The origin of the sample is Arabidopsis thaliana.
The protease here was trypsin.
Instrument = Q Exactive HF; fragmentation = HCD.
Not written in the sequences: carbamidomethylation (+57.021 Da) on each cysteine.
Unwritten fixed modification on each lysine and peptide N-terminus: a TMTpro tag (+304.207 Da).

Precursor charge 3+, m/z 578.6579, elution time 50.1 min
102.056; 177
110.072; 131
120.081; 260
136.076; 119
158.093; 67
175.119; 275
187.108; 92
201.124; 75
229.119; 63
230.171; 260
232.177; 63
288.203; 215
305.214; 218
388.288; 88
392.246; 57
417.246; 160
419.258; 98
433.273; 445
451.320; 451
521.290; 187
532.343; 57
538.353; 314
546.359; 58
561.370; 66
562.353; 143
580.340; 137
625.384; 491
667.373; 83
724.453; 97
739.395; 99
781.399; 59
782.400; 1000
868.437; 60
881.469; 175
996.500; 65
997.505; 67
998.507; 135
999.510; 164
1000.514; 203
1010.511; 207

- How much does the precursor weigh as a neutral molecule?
  M = (m/z − 1.00728) × 3 = 1732.952 Da.

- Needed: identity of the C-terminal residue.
  K, that is, lysine.

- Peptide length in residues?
  10 residues long.

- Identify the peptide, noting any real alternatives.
  QFSDVEVSSK, 99%

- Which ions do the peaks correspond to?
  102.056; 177 immonium E
110.072; 131 unknown
120.081; 260 immonium F
136.076; 119 unknown
158.093; 67 unknown
175.119; 275 unknown
187.108; 92 int VS
201.124; 75 int VE-CO
229.119; 63 int VE
230.171; 260 unknown
232.177; 63 unknown
288.203; 215 unknown
305.214; 218 tag ion
388.288; 88 unknown
392.246; 57 unknown
417.246; 160 unknown
419.258; 98 unknown
433.273; 445 b1
451.320; 451 y1
521.290; 187 unknown
532.343; 57 unknown
538.353; 314 y2
546.359; 58 unknown
561.370; 66 unknown
562.353; 143 unknown
580.340; 137 b2
625.384; 491 y3
667.373; 83 b3
724.453; 97 y4
739.395; 99 unknown
781.399; 59 unknown
782.400; 1000 b4
868.437; 60 unknown
881.469; 175 b5
996.500; 65 unknown
997.505; 67 unknown
998.507; 135 unknown
999.510; 164 unknown
1000.514; 203 unknown
1010.511; 207 b6

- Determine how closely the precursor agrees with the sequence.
  The expected m/z is 578.6570, making the error +1.5 ppm.

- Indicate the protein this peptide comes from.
  Leucine-rich repeat receptor protein kinase HPCA1 (HPCA1, Q8GZ99), residues 544 to 553; number of other genes with the same peptide: 2.

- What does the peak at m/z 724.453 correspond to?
  m/z 724.453 is due to y4, that is, the last 4 residues (VSSK), charge 1+.

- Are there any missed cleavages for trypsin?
  Zero.